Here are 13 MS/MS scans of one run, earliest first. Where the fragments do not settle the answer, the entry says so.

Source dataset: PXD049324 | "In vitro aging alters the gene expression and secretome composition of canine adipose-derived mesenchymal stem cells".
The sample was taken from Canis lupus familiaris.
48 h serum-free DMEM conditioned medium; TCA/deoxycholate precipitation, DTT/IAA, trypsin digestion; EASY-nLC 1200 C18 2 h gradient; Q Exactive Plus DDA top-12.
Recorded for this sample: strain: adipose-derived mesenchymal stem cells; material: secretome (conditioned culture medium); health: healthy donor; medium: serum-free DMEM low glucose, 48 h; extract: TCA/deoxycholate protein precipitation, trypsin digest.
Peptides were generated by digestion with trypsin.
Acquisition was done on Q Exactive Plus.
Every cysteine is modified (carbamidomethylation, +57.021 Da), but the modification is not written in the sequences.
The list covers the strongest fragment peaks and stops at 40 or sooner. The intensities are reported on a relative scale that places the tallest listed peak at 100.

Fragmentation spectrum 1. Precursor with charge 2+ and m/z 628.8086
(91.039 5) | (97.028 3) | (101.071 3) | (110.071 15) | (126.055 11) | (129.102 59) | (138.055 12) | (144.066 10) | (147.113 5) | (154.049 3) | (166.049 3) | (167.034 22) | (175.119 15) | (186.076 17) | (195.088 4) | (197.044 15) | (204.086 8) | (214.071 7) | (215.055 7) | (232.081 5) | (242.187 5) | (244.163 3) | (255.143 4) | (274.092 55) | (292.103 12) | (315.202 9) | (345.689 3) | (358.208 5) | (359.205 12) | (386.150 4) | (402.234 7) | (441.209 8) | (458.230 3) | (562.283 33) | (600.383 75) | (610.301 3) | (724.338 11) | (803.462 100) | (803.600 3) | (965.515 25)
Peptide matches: unidentified
Measured neutral mass: 1255.603 Da

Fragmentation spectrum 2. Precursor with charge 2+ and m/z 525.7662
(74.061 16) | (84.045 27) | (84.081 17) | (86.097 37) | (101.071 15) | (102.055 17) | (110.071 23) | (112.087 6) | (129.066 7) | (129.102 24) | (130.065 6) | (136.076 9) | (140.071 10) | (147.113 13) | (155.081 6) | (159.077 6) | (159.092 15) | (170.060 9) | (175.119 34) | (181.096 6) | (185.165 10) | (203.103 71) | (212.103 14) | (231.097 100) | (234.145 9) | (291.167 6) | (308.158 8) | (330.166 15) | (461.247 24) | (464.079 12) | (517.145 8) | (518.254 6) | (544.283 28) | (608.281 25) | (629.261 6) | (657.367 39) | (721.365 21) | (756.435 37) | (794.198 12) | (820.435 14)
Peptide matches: {"TEVLM(+15.99)SAQR": "99%"}
Modified residues: oxidation on M5; Precursor mass error: +0.3 ppm; Protein's organism: Canis lupus; Measured neutral mass: 1049.518 Da
Assigned peaks: 74.061: a1, 84.045: Imm-E-H2O, 86.097: Imm-L/I, 101.071: Imm-Q, 102.055: Imm-E, 112.087: Imm-R-NH3, 159.077: internal SA, 175.119: y1, 203.103: a2, 231.097: b2, 330.166: b3, 461.247: y4, 544.283: y5-CH4SO, 608.281: y5, 657.367: y6-CH4SO, 721.365: y6, 756.435: y7-CH4SO, 820.435: y7

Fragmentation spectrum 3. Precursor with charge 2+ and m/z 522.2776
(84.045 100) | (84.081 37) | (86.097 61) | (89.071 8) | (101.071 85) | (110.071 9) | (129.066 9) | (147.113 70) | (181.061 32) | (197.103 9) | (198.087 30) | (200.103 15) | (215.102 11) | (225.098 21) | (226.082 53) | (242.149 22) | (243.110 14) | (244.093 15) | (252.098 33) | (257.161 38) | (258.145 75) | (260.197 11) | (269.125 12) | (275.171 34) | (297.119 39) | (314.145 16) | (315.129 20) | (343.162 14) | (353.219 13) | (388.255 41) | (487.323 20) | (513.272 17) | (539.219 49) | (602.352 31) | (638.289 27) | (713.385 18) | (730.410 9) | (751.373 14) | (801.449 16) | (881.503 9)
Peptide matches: {"QNAQDVLQK": "99%"}
Modified residues: none; Precursor mass error: -0.1 ppm; Protein's organism: Canis lupus; Measured neutral mass: 1042.541 Da
Assigned peaks: 84.045: Imm-Q-NH3, 84.081: Imm-K-NH3, 86.097: Imm-L/I, 101.071: a1, 147.113: y1, 200.103: internal AQ, 215.102: internal DV, 225.098: b2-H2O, 226.082: b2-NH3, 242.149: internal LQ, 243.110: b2, 244.093: internal QD, 257.161: y2-H2O, 258.145: y2-NH3, 275.171: y2, 297.119: b3-NH3, 314.145: b3, 315.129: internal AQD, 343.162: internal QDV, 388.255: y3, 487.323: y4, 513.272: precursor-H2O^2, 539.219: b5-H2O, 602.352: y5, 638.289: b6-H2O, 713.385: y6-NH3, 730.410: y6, 751.373: b7-H2O, 801.449: y7

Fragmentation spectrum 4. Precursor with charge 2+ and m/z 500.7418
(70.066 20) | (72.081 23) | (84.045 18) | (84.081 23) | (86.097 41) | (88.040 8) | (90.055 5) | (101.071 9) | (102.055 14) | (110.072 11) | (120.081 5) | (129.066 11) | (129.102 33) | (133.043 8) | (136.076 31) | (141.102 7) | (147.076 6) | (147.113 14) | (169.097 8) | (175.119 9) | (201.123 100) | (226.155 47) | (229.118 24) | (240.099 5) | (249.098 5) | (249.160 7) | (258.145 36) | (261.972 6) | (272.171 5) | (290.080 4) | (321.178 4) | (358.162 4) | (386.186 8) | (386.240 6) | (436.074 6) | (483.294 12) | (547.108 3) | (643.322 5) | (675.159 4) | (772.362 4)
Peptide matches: unidentified
Measured neutral mass: 999.469 Da

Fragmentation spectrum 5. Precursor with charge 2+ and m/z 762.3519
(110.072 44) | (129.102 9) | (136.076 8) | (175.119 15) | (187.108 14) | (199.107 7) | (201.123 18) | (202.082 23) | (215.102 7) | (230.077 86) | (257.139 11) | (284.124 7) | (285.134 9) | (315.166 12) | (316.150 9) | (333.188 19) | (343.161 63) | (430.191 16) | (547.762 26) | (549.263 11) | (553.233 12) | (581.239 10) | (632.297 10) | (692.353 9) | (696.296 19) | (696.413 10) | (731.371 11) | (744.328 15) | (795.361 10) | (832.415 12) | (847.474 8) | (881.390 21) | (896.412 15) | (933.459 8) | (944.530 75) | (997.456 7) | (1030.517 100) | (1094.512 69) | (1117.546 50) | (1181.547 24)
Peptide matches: {"NDLSPTTVM(+15.99)SEGTR": "99%"}
Modified residues: oxidation on M9; Precursor mass error: -2.7 ppm; Protein's organism: Canis lupus; Measured neutral mass: 1522.689 Da
Assigned peaks: 175.119: y1, 199.107: internal PT, 201.123: internal LS, 202.082: a2, 230.077: b2, 315.166: a3, 316.150: internal DLS, 333.188: y3, 343.161: b3, 430.191: b4, 547.762: y10^2, 549.263: y5, 632.297: y6-CH4SO, 696.296: y6, 731.371: y7-CH4SO, 795.361: y7, 832.415: y8-CH4SO, 896.412: y8, 933.459: y9-CH4SO, 997.456: y9, 1030.517: y10-CH4SO, 1094.512: y10, 1117.546: y11-CH4SO, 1181.547: y11

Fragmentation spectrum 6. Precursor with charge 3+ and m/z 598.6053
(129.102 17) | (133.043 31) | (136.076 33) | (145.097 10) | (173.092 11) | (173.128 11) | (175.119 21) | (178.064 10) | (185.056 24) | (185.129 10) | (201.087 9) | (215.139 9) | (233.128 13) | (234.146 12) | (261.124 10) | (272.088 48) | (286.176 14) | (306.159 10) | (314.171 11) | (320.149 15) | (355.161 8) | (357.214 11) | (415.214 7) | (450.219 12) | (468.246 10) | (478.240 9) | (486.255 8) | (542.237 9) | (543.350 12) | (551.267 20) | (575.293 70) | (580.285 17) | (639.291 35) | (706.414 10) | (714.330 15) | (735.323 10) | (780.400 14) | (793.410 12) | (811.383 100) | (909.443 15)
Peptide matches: {"KTTVLYECCPGYM(+15.99)R": "90%"}
Modified residues: oxidation on M13; Precursor mass error: -0.3 ppm; Measured neutral mass: 1792.794 Da
Assigned peaks: 133.043: Imm-C(cam), 136.076: Imm-Y, 175.119: y1, 314.171: b3-NH3, 320.149: y5^2, 478.240: y4-CH4SO, 542.237: y4, 543.350: b5, 575.293: y5-CH4SO, 639.291: y5, 706.414: b6, 735.323: y6-CH4SO

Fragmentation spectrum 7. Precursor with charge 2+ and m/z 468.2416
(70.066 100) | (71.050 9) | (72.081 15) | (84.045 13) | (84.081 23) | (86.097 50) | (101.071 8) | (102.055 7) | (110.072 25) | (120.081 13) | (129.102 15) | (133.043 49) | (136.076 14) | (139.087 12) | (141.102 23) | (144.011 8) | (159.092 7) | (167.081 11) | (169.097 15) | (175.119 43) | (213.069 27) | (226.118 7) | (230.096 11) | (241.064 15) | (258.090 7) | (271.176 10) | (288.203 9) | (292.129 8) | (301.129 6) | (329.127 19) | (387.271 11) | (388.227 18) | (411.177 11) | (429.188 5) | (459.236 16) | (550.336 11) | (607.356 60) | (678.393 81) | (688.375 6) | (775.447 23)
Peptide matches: {"CPAGYVLR": "99%"}
Modified residues: only the fixed ones; Precursor mass error: -0.9 ppm; Measured neutral mass: 934.469 Da
Assigned peaks: 70.066: Imm-P, 72.081: Imm-V, 86.097: Imm-L/I, 133.043: a1, 136.076: Imm-Y, 141.102: internal PA-CO, 169.097: internal PA, 175.119: y1, 226.118: internal PAG, 230.096: a2, 258.090: b2, 271.176: y2-NH3, 288.203: y2, 292.129: internal AGY, 329.127: b3, 387.271: y3, 388.227: y7^2, 459.236: precursor-H2O^2, 550.336: y4, 607.356: y5, 678.393: y6, 775.447: y7

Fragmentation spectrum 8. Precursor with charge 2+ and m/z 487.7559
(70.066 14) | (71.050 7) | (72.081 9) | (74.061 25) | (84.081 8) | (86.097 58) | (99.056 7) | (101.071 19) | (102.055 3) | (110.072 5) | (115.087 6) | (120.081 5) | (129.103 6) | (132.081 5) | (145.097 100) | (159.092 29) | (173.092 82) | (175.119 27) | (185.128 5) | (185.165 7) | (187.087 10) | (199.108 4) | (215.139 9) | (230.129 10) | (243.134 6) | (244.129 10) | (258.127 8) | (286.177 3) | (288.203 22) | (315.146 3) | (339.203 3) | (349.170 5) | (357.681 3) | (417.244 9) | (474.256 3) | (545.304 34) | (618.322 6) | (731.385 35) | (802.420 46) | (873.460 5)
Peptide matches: {"TAAWQEIR": "99%"}
Modified residues: none; Precursor mass error: -0.9 ppm; Protein's organism: Canis lupus; Measured neutral mass: 973.497 Da
Assigned peaks: 74.061: a1, 86.097: Imm-L/I, 101.071: Imm-Q, 102.055: Imm-E, 145.097: a2, 159.092: Imm-W, 173.092: b2, 175.119: y1, 215.139: internal EI-CO, 243.134: internal EI, 244.129: b3, 288.203: y2, 315.146: internal WQ, 357.681: y5-NH3^2, 417.244: y3, 545.304: y4, 731.385: y5, 802.420: y6, 873.460: y7

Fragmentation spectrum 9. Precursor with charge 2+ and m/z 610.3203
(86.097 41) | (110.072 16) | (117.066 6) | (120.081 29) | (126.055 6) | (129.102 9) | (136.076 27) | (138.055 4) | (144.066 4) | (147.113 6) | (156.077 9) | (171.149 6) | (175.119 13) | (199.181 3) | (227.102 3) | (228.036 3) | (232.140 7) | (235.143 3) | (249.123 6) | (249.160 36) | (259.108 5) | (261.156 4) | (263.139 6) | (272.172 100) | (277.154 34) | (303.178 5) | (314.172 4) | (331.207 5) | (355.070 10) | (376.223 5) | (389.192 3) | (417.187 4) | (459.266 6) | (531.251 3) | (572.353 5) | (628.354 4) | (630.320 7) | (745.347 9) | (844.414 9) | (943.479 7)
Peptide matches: {"IYVVDVGSDPR": "99%"}
Modified residues: none; Precursor mass error: +1.3 ppm; Protein's organism: Canis lupus; Measured neutral mass: 1218.626 Da
Assigned peaks: 86.097: Imm-L/I, 136.076: Imm-Y, 175.119: y1, 235.143: internal YV-CO, 249.160: a2, 263.139: internal YV, 272.172: y2, 277.154: b2, 314.172: internal VVD, 376.223: b3, 531.251: y5, 630.320: y6, 745.347: y7, 844.414: y8, 943.479: y9

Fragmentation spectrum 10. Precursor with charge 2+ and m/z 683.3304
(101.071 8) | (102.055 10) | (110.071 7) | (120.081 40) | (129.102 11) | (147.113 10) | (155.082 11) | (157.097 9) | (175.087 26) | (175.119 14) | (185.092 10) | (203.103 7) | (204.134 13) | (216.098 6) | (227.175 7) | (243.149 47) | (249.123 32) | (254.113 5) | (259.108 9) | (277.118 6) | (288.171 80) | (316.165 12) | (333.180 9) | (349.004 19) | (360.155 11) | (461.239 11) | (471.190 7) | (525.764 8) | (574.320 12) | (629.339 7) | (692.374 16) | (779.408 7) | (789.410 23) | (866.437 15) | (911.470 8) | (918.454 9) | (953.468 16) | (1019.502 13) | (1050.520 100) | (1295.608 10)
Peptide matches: no peptide assigned
Measured neutral mass: 1364.646 Da

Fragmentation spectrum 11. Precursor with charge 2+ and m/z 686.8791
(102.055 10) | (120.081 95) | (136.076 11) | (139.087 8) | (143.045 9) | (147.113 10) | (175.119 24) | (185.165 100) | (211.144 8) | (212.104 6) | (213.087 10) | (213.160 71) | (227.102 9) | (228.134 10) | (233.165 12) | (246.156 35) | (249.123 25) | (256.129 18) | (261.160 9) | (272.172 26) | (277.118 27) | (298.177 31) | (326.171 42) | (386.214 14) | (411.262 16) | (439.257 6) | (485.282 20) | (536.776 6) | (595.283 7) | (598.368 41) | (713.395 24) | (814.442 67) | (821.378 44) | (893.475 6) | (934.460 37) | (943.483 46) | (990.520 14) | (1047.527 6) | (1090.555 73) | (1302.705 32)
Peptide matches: not identified
Measured neutral mass: 1371.744 Da

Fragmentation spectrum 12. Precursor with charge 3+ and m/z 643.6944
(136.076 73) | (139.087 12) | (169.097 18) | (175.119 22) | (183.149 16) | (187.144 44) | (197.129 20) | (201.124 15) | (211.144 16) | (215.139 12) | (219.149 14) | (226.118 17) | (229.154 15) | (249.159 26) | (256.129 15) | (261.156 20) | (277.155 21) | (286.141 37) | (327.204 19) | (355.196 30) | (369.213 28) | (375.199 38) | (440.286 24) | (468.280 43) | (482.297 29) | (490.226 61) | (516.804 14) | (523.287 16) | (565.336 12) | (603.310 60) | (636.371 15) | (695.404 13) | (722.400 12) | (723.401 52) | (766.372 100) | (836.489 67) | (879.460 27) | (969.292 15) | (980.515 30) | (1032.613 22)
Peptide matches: {"LPSGLPASLLTLYLDNNK": "99%"}
Modified residues: none; Precursor mass error: -0.3 ppm; Protein's organism: Canis lupus; Measured neutral mass: 1928.061 Da
Assigned peaks: 136.076: Imm-Y, 169.097: internal PA, 183.149: a2, 187.144: internal LT-CO, 197.129: internal LT-H2O, 201.124: internal SL, 211.144: b2, 215.139: internal LT, 249.159: internal LY-CO, 256.129: internal PAS, 261.156: y2, 277.155: internal LY, 327.204: a4, 355.196: b4, 369.213: internal LPAS, 375.199: y3, 440.286: a5, 468.280: b5, 482.297: internal PASLL, 490.226: y4, 523.287: internal PSGLPA, 565.336: b6, 603.310: y5, 636.371: b7, 695.404: a8, 722.400: y13-H2O^2, 723.401: b8, 766.372: y6, 836.489: b9, 879.460: y7, 980.515: y8, 1032.613: b11-H2O

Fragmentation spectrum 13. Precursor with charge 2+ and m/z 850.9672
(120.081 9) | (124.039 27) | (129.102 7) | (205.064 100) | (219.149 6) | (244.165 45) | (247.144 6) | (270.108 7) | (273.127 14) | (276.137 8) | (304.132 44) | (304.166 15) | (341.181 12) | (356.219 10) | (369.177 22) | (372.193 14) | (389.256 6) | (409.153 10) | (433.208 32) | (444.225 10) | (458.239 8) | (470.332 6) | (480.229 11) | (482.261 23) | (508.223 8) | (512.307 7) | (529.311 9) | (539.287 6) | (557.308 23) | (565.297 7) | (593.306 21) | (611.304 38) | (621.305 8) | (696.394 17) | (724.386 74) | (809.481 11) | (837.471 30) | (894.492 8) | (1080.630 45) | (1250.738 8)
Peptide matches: {"GM(+15.99)VFGIPDGVLELIPK": "90%"}
Modified residues: oxidation on M2; Precursor mass error: -1.2 ppm; Measured neutral mass: 1699.920 Da
Assigned peaks: 120.081: Imm-F, 129.102: y1-H2O, 205.064: b2, 244.165: y2, 270.108: internal PDG, 276.137: a3, 304.132: b3, 304.166: internal VFG, 356.219: internal LEL, 369.177: internal PDGV, 444.225: b5-CH4SO, 470.332: y4, 480.229: a5, 482.261: internal PDGVL, 508.223: b5, 557.308: b6-CH4SO, 611.304: internal PDGVLE, 621.305: b6, 1080.630: y10, 1250.738: y12